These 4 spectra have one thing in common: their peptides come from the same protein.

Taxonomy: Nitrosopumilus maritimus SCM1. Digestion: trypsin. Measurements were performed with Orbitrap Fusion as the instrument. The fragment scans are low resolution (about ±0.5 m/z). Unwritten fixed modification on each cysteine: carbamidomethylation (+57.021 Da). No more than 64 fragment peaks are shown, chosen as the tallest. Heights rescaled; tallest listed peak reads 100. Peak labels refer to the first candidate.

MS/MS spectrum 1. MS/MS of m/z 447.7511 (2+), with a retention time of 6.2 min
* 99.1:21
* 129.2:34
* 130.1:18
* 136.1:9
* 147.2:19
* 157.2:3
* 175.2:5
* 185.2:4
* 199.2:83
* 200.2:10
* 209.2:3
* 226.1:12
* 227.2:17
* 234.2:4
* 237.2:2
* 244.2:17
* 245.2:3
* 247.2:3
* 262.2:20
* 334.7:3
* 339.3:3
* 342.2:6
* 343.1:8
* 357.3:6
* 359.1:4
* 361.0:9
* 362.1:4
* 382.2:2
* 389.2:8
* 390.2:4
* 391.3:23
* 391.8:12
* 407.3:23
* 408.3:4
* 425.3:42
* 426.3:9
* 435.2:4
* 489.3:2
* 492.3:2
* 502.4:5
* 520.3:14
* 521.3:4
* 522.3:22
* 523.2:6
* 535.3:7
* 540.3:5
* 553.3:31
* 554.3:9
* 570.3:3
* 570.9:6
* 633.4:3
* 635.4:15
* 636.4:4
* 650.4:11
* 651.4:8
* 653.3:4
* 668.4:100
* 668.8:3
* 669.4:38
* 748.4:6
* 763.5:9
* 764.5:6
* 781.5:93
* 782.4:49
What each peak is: y1 +K at 147.2, y2 +D at 262.2, y3 +Y at 425.3, y4 +K at 553.3, y5 +D at 668.4, y5++ at 334.7, y6 +L at 781.5, y6++ at 391.3, b2 +IL at 227.2, b3 +D at 342.2, b5 +KY at 633.4, b6 +D at 748.4, y1-H2O at 129.2, y2-H2O at 244.2, y3-H2O at 407.3, y4-H2O at 535.3, y5-H2O at 650.4, y6-H2O at 763.5, b2-H2O at 209.2, a2 at 199.2, immonium Y at 136.1, y3 iso1 at 426.3, y4 iso1 at 554.3, y6 iso1 at 782.4
Proposed sequence: ILDKYDK
Confidence in the match: 0.99

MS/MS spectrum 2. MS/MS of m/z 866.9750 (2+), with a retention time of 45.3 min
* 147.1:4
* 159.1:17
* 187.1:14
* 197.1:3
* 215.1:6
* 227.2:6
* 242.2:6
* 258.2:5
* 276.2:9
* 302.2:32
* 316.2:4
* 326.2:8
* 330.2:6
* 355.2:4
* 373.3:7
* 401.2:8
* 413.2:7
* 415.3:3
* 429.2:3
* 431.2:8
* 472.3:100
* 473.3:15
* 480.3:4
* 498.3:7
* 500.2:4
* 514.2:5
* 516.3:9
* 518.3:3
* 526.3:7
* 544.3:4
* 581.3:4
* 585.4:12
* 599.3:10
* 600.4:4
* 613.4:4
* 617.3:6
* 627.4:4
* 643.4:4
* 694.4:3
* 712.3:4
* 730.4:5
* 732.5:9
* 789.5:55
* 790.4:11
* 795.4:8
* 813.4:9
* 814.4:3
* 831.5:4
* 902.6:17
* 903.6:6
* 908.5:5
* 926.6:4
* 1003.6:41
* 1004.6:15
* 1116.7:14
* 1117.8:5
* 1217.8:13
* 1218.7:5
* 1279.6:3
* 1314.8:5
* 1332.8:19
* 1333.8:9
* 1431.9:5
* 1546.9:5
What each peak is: y1 +K at 147.1, y2 +E at 276.2, y4 +PV at 472.3, y5 +I at 585.4, y6 +F at 732.5, y7 +G at 789.5, y8 +I at 902.6, y9 +T at 1003.6, y10 +L at 1116.7, y11 +T at 1217.8, y12 +D at 1332.8, y13 +V at 1431.9, y14 +D at 1546.9, b2 +SV at 187.1, b3 +D at 302.2, b4 +V at 401.2, b5 +D at 516.3, b6 +T at 617.3, b7 +L at 730.4, b8 +T at 831.5, y2-H2O at 258.2, y12-H2O at 1314.8, b5-H2O at 498.3, b6-H2O at 599.3, b7-H2O at 712.3, b8-H2O at 813.4, b9-H2O at 926.6, a2 at 159.1, a4 at 373.3, y4 iso1 at 473.3, b6-H2O iso1 at 600.4, y7 iso1 at 790.4, b8-H2O iso1 at 814.4, y8 iso1 at 903.6, y9 iso1 at 1004.6, y10 iso1 at 1117.8, y11 iso1 at 1218.7, y12 iso1 at 1333.8
Proposed sequence: SVDVDTLTIGFIPVEK
Confidence in the match: 0.99

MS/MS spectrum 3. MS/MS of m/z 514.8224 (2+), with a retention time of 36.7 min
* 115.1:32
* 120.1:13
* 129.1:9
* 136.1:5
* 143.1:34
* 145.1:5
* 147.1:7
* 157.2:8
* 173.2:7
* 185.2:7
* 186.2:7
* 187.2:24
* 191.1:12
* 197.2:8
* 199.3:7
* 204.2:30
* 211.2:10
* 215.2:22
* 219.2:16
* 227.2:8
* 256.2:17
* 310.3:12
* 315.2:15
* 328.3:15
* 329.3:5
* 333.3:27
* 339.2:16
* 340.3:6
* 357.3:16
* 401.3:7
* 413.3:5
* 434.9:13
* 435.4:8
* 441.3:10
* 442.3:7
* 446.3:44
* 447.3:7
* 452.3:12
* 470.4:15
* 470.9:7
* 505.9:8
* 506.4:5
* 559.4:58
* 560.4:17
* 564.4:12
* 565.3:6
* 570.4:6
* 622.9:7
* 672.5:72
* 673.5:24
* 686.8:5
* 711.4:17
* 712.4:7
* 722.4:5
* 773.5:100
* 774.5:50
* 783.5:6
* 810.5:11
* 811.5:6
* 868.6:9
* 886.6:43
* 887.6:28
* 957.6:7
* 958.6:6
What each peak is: y1 +K at 147.1, y2 +G at 204.2, y3 +E at 333.3, y4 +L at 446.3, y5 +L at 559.4, y6 +L at 672.5, y7 +T at 773.5, y8 +L at 886.6, y9 +A at 957.6, b2 +AA at 143.1, b3 +L at 256.2, b4 +T at 357.3, b5 +L at 470.4, y1-H2O at 129.1, y2-NH3 at 187.2, y3-H2O at 315.2, y8-H2O at 868.6, y8-H2O++ at 434.9, b4-H2O at 339.2, b5-H2O at 452.3, a2 at 115.1, precursor-H2O++ at 505.9, y4 iso1 at 447.3, y5 iso1 at 560.4, y6 iso1 at 673.5, y7 iso1 at 774.5, y8 iso1 at 887.6
Proposed sequence: AALTLLLEGK
Confidence in the match: 0.99

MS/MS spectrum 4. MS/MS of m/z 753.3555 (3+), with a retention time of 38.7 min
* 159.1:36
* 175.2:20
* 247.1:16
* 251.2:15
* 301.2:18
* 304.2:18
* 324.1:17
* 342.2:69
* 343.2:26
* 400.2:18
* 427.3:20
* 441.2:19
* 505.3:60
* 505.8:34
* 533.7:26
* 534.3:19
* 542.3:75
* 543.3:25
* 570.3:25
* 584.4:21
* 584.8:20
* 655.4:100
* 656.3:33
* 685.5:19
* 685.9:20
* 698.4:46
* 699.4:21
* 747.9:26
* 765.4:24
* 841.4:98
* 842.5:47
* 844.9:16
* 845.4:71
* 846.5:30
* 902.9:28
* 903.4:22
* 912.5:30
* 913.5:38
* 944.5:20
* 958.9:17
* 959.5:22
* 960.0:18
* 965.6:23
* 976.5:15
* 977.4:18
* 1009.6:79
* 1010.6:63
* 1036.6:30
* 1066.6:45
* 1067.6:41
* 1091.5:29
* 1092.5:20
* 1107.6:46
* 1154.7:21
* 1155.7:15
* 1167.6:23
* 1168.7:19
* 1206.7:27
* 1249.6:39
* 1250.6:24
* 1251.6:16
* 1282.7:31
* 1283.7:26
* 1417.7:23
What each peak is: y1 +R at 175.2, y2 +E at 304.2, y3 +H at 441.2, y4 +T at 542.3, y5 +I at 655.4, y6 +W at 841.4, y7 +A at 912.5, y8 +P at 1009.6, y8++ at 505.3, y9 +G at 1066.6, y9++ at 533.7, y10 +T at 1167.6, y10++ at 584.4, y11 +D at 1282.7, y15++ at 844.9, y17++ +ID at 958.9, y18+++ +H at 685.5, b3 +FGH at 342.2, b5 +ID at 570.3, b7 +GA at 698.4, b8 +F at 845.4, b9 +M at 976.5, b10 +D at 1091.5, b12 +TG at 1249.6, b14 +PA at 1417.7, b3-H2O at 324.1, a4 at 427.3, immonium W at 159.1, y4 iso1 at 543.3, y5 iso1 at 656.3, b7 iso1 at 699.4, y6 iso1 at 842.5, b8 iso1 at 846.5, y8 iso1 at 1010.6, b10 iso1 at 1092.5, y10 iso1 at 1168.7, b12 iso1 at 1250.6, y11 iso1 at 1283.7
Proposed sequence: FGHIDGAFMDTGPAWITHER
Confidence in the match: 0.99

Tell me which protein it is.
Phosphonate ABC transporter, periplasmic phosphonate-binding protein (Nmar_0875, A9A1D6).

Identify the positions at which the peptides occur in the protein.
SVDVDTLTIGFIPVEK (75-90), FGHIDGAFMDTGPAWITHER (130-149), AALTLLLEGK (243-252), ILDKYDK (354-360).

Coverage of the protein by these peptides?
They cover 15% of the protein, 53 of its 362 residues.